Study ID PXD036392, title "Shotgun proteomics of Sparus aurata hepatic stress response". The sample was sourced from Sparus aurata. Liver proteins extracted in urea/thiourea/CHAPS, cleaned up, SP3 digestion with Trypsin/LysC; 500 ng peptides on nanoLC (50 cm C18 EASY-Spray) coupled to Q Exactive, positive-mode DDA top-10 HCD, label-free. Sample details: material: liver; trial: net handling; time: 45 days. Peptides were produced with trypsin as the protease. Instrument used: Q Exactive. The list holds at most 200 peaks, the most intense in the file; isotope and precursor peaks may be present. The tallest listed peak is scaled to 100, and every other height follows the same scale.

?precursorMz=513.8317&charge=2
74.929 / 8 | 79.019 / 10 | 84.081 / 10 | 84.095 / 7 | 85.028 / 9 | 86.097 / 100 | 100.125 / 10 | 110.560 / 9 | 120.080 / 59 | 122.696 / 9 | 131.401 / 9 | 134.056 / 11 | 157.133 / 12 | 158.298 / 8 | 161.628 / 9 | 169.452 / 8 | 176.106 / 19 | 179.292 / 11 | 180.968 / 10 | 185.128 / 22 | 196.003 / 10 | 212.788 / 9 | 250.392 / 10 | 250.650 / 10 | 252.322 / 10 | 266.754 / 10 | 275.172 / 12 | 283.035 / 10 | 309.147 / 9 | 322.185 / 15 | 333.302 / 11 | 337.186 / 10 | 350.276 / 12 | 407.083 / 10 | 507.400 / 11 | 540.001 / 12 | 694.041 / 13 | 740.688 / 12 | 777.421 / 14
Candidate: LALVEILQK (90%)
Calculated mass: 1025.6485 Da; Matched intensity: 28%
Peak identities: 84.081 (imm(K-NH3)), 86.097 (imm(L/I)), 157.133 (a2), 185.128 (b2), 275.172 (y2)